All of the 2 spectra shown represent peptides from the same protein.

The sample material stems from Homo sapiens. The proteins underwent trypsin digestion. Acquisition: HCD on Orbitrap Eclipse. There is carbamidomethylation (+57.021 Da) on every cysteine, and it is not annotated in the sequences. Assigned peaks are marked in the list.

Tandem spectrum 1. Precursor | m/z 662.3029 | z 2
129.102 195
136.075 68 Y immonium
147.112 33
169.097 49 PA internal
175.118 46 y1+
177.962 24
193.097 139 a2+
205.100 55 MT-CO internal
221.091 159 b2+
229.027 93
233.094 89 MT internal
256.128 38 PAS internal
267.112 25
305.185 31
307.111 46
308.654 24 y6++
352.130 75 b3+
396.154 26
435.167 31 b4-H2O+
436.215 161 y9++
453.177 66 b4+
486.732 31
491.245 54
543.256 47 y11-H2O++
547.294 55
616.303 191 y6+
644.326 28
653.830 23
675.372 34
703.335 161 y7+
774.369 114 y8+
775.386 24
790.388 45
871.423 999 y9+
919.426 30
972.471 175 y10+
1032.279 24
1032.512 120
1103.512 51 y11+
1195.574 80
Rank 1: GYMTPASPAGSER (confidence 99%)

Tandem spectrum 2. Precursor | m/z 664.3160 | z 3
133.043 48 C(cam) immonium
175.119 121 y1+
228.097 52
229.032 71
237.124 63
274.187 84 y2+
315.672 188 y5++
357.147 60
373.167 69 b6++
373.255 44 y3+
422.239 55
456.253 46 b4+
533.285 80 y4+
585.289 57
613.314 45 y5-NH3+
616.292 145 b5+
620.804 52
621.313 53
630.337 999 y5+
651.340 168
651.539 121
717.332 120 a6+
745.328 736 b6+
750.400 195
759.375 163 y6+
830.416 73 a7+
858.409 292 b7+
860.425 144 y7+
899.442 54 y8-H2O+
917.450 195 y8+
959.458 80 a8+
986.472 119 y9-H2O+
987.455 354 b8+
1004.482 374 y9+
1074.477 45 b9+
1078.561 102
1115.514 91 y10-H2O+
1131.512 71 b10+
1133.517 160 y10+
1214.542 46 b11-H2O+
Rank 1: LRDACELESGTEPCVVR (confidence 99%)

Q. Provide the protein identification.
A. Protein bassoon (BSN, Q9UPA5).